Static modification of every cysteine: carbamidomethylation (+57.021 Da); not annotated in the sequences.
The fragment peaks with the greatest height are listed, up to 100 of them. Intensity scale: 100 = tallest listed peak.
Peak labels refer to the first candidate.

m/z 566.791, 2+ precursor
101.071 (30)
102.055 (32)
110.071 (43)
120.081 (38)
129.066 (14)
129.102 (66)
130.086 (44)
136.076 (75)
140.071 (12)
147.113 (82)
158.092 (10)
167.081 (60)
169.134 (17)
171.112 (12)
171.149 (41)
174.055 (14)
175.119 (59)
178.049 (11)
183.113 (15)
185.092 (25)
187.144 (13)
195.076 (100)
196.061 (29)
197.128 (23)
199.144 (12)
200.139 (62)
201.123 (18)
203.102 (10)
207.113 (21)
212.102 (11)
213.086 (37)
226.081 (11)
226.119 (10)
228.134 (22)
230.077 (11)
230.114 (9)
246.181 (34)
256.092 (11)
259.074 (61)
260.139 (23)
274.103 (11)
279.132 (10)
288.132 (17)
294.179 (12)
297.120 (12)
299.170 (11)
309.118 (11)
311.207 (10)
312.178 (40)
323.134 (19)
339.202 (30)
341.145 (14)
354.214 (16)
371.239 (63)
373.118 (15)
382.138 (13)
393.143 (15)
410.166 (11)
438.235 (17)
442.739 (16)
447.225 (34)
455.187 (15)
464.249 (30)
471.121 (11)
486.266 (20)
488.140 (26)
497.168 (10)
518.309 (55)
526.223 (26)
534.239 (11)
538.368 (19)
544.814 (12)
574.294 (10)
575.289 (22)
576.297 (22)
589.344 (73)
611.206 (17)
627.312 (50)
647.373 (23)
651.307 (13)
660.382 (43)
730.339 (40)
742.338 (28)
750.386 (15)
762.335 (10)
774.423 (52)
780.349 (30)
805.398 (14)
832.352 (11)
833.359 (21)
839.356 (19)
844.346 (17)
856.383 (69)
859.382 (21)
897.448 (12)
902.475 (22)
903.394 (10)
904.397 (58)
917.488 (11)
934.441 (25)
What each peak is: 175.12: y1; 371.24: y3; 518.31: y4; 589.34: y5; 660.38: y6; 774.42: y7; 902.48: y8; 762.34: b7; 859.38: b8; 158.09: y1-NH3; 354.21: y3-NH3; 213.09: b2-H2O; 341.15: b3-H2O; 455.19: b4-H2O; 526.22: b5-H2O; 102.06: a1; 203.10: a2; 101.07: Q immonium; 120.08: F immonium
Sequences that fit: {"ETQNAAFPVR": 0.99}
Bond coverage: 8 of 9
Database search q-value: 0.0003

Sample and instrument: Enzyme used for proteolysis: trypsin. Fragmentation | HCD.